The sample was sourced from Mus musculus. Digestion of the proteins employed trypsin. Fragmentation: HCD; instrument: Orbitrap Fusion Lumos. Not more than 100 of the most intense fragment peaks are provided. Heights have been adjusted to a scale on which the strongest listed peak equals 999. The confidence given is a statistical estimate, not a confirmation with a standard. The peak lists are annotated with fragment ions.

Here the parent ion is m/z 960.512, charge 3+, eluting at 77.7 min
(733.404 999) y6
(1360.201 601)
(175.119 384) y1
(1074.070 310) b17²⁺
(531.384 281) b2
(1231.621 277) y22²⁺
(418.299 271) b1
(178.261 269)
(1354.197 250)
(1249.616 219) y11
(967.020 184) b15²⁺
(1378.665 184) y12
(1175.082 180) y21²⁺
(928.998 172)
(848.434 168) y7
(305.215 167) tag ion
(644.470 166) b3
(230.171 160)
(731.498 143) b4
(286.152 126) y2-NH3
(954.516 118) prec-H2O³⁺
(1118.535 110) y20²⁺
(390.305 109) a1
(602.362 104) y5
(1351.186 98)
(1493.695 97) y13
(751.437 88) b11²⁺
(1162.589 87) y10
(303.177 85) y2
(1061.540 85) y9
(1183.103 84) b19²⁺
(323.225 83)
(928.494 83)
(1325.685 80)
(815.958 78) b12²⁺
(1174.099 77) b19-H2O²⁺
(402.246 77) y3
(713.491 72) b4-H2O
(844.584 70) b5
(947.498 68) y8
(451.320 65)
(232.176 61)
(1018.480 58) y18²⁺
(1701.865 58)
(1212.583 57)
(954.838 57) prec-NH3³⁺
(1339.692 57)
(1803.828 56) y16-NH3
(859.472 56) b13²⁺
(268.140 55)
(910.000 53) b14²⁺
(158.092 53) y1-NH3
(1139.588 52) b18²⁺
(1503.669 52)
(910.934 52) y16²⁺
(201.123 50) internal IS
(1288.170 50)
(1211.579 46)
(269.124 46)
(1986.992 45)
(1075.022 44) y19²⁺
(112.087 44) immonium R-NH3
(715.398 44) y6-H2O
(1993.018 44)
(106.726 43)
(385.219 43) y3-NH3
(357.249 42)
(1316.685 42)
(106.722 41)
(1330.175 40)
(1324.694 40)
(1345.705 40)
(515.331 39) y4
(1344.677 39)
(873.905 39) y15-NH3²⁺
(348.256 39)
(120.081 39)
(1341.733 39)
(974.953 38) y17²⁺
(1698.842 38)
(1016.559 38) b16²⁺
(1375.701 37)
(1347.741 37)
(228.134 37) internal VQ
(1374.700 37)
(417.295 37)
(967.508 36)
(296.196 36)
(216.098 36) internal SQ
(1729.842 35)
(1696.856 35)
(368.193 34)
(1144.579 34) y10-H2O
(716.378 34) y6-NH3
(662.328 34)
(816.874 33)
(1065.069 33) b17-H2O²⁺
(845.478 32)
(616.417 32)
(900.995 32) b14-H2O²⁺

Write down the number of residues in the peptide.
A total of 23 residues.

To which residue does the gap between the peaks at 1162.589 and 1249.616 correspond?
Observed 87.027, residue mass 87.032, matched to serine (S).

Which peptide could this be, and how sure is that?
#1 [TMTpro]-LLISLSQGNRDESTNVDMSLVQR, 0.99